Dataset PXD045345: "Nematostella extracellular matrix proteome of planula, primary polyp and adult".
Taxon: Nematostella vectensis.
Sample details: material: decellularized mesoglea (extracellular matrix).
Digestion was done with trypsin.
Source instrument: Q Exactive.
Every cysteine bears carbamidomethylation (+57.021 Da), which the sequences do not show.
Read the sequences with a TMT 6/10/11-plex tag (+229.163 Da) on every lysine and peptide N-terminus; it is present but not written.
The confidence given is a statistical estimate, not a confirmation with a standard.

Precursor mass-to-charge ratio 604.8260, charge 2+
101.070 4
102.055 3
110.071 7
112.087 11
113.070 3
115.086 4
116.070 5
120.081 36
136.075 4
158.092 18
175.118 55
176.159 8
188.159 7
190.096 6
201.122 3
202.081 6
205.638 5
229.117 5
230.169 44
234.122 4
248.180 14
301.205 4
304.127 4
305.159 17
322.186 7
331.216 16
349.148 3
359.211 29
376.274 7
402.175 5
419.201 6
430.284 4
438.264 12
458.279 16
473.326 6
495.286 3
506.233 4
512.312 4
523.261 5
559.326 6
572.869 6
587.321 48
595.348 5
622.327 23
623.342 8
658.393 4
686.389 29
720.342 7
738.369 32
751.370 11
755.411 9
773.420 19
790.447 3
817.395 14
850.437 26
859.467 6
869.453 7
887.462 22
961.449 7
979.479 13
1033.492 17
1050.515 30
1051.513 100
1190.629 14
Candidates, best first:
- EVEVSNFR (confidence 99%)
Modifications: only the fixed ones
Elemental formula: C50[13C]4H86N13[15N]O17
Calculated monoisotopic mass: 1207.6400 Da
Mass error: -2.1 ppm
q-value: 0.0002
Protein's organism: Nematostella vectensis
Observed mass: 1207.637 Da
Stretches of unproven order: none
Fragment assignments:
102.06  Imm-E
112.09  Imm-R-NH3
120.08  Imm-F
158.09  y1-NH3
175.12  y1
201.12  internal-VE-CO
202.08  internal-SN
229.12  internal-VE
230.17  whole tag
305.16  y2-NH3
322.19  y2
331.22  a1
349.15  internal-SNF
359.21  b1
419.20  y3-NH3
430.28  a2
458.28  b2
506.23  y4-NH3
523.26  y4
559.33  a3
587.32  b3
622.33  y5
658.39  a4
686.39  b4
751.37  y6
755.41  b5-H2O
773.42  b5
850.44  y7
859.47  a6
869.45  b6-H2O
887.46  b6